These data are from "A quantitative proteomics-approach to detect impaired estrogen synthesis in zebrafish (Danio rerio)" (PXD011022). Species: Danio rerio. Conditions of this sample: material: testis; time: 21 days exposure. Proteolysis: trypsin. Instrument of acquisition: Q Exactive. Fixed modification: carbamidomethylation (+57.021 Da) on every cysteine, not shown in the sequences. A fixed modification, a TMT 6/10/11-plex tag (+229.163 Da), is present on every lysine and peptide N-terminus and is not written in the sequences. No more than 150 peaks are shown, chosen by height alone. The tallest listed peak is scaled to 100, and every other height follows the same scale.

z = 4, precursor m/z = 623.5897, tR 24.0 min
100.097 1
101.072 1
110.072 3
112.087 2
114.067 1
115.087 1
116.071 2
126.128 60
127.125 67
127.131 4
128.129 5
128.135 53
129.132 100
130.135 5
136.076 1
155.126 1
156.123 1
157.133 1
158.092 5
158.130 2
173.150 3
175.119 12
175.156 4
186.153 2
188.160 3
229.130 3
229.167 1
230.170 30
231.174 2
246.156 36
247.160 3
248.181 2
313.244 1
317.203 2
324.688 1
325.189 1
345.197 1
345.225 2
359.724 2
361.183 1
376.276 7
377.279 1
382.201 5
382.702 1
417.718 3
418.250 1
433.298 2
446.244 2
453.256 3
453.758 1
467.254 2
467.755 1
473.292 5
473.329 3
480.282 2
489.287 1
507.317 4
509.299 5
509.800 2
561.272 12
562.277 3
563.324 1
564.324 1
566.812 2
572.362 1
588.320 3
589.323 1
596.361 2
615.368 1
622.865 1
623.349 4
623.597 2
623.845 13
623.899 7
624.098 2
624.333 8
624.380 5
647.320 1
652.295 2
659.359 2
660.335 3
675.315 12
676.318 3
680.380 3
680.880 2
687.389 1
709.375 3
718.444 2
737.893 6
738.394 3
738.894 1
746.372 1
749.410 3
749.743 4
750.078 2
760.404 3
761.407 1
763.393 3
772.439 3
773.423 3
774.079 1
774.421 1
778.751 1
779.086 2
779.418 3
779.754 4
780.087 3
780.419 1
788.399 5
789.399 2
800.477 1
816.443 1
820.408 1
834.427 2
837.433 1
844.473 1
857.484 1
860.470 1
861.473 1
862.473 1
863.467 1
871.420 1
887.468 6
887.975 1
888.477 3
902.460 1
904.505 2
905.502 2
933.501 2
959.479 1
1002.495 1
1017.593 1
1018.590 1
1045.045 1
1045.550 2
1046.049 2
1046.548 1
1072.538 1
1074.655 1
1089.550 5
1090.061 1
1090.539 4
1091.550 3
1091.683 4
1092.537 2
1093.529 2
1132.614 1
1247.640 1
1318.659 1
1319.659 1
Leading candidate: SEDNIVKDDLADKDAR
Est. probability: 90%
PTMs: only the fixed ones
Elemental formula: C97[13C]12H182N25[15N]3O37
Intensity explained: 71%
Species: Danio rerio
Order not fixed by the main ion series: A11-D12
Annotation:
112.087	immonium R-NH3
126.128	reporter
127.125	reporter
127.131	reporter
128.129	reporter
128.135	reporter
129.132	reporter
130.135	reporter
158.092	y1-NH3
175.119	y1
229.130	y2-NH3
230.170	tag ion
231.174	tag ion 13C
246.156	y2
247.160	y2 13C
317.203	b1
359.724	y4 2+
361.183	y3
418.250	a2
446.244	b2
473.292	KD internal
509.299	y7 2+
509.800	y7 2+ 13C
561.272	b3
562.277	b3 13C
566.812	y8 2+
572.362	VKD internal
588.320	KDD internal
589.323	KDD internal 13C
623.597	prec 4+
647.320	a4
659.359	ADKD internal
675.315	b4
676.318	b4 13C
680.380	b8 2+
680.880	b8 2+ 13C
687.389	VKDD internal
718.444	y4
737.893	b9 2+
738.394	b9 2+ 13C
738.894	b9 2+ 13C2
749.410	b14 3+
749.743	b14 3+ 13C
750.078	b14 3+ 13C2
760.404	a5
761.407	a5 13C
788.399	b5
789.399	b5 13C
816.443	y5-NH3
887.468	b6
888.477	b6 13C
904.505	y6
1017.593	y7
1018.590	y7 13C
1132.614	y8
1247.640	y9
Probably mixed in: CNGVLEGIR (2+), giving y3 345.225, b4 660.335, b5 773.423, y8 857.484, b6 902.460, b7 959.479